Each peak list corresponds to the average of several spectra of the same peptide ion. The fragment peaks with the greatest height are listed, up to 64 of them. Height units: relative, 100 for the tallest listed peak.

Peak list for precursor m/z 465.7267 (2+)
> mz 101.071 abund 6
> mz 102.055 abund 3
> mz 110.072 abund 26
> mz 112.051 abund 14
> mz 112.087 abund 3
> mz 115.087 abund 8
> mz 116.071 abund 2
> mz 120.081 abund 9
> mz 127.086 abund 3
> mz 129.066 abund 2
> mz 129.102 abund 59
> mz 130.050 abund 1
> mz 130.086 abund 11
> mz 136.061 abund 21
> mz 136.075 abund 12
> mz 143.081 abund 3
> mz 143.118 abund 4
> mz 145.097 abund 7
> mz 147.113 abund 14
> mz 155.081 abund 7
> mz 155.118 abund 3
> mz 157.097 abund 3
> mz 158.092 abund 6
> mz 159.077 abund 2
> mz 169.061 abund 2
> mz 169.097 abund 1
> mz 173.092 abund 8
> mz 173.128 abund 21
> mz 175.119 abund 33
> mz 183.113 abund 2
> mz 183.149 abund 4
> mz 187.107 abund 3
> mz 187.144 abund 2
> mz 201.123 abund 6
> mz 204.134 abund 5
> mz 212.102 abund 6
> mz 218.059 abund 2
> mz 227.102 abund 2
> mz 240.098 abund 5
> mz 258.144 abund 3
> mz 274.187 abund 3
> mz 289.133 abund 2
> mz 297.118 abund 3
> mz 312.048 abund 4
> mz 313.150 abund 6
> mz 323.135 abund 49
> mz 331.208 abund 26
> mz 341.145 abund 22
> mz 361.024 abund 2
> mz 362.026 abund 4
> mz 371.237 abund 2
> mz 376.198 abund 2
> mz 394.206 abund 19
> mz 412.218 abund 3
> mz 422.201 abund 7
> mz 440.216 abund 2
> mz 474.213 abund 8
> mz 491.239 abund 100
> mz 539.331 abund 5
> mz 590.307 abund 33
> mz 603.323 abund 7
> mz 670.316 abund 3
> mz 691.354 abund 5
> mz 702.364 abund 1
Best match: E(pyro)GATVC(cam)GVR (prob. 0.99)
Modifications: cyclisation to pyroglutamate on E1 and carbamidomethylation on C6
Elemental formula: C37H63N13O13S
Calculated monoisotopic mass: 929.4389 Da
Cleavages seen: 7 of 8
Protein's organism: Escherichia coli
Assigned peaks: 491.239 = y4 | 129.102 = internal-GV-CO | 323.135 = b4-H2O | 590.307 = y5 | 175.119 = y1 | 331.208 = y3 | 341.145 = b4 | 173.128 = internal-TV-CO | 173.092 = internal-AT | 474.213 = y4-NH3 | 145.097 = internal-AT-CO | 155.081 = internal-AT-H2O | 422.201 = b5-H2O | 201.123 = internal-TV | 101.071 = internal-GA-CO | 313.150 = a4 | 158.092 = y1-NH3 | 212.102 = a3 | 240.098 = b3 | 691.354 = y6 | 157.097 = internal-GV | 274.187 = y2 | 412.218 = a5 | 112.087 = imm. R-NH3 | 440.216 = b5 | 169.061 = b2 | 218.059 = internal-C(cam)G | 129.066 = internal-GA | 183.113 = internal-TV-H2O

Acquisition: The sample was prepared from Escherichia coli. How were the ions fragmented? By HCD.